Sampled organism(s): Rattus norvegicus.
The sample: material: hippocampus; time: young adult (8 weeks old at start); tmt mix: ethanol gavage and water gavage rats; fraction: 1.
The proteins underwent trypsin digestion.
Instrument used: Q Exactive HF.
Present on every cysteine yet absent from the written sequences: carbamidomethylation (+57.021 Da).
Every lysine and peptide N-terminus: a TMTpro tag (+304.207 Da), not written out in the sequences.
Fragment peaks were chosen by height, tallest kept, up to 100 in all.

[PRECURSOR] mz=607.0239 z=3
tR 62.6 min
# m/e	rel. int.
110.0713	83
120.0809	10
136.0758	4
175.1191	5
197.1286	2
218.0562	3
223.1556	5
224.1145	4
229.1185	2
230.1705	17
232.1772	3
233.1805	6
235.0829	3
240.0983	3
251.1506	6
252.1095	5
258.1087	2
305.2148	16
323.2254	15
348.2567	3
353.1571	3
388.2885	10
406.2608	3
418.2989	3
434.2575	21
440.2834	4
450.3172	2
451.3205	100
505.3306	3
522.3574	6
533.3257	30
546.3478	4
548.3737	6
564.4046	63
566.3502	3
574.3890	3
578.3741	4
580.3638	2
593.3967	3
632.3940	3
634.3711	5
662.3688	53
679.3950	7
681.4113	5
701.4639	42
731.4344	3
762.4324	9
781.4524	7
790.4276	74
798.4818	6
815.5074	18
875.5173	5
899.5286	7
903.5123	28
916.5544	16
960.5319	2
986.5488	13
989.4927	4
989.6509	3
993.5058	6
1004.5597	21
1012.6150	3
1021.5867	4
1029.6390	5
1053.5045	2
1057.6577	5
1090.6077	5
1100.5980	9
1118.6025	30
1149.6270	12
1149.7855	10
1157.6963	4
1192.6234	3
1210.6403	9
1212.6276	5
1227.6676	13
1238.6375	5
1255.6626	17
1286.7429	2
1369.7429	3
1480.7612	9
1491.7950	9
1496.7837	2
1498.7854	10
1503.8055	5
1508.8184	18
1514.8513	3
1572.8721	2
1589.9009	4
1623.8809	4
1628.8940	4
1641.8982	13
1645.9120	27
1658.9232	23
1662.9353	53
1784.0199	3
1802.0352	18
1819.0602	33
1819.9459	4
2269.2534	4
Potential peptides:
- EVEQLTNHLK: secure, 99%
PTMs: only the fixed ones; Formula: C68[13C]14H137N17[15N]4O24; Calculated mass: 1818.0496 Da; Error: +0.1 ppm; Matched intensity: 64%; Bond coverage: 9 of 9; Protein match: A-kinase anchoring protein 9 (Akap9, A0A0G2K548); Protein positions: 2075-2084; Protein's organism: Rattus norvegicus; Order taken from the database: none
Peak identities:
  110.0713 imm H
  223.1556 int(HL-CO)
  224.1145 int(NH-CO)
  229.1185 int(VE)
  240.0983 int(EQ-H2O)
  251.1506 int(HL)
  252.1095 int(NH)
  258.1087 int(EQ)
  305.2148 whole tag
  353.1571 int(TNH)
  406.2608 a1
  434.2575 b1
  451.3205 y1
  505.3306 a2
  533.3257 b2
  564.4046 y2
  634.3711 a3
  662.3688 b3
  701.4639 y3
  762.4324 a4
  790.4276 b4
  798.4818 y4-NH3
  815.5074 y4
  875.5173 a5
  899.5286 y5-NH3
  903.5123 b5
  916.5544 y5
  986.5488 b6-H2O
  1004.5597 b6
  1012.6150 y6-NH3
  1029.6390 y6
  1090.6077 a7
  1100.5980 b7-H2O
  1118.6025 b7
  1157.6963 y7
  1227.6676 a8
  1238.6375 b8-NH3
  1255.6626 b8
  1286.7429 y8
  1819.0602 parent